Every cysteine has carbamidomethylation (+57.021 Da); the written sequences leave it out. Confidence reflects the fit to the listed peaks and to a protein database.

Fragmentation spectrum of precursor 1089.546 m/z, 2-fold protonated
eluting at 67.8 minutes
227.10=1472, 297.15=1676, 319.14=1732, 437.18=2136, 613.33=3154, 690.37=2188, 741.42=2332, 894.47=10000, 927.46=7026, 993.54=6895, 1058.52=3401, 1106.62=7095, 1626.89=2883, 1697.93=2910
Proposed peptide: FGNYAGDYAILVGFSQQLSK (90%)
Modifications: none | Monoisotopic mass: 2177.0793 Da | Backbone bonds with an ion: 5 of 19 | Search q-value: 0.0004 | Observed mass: 2177.077 Da | Order not shown by the fragments: F1-N3, Y4-I10, G13-F14, S15-K20
Ions assigned:
319.14  b3
690.37  y6
894.47  y8
993.54  y9
1106.62  y10

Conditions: Digestion enzyme: trypsin. Run on Q Exactive HF, fragmented with HCD.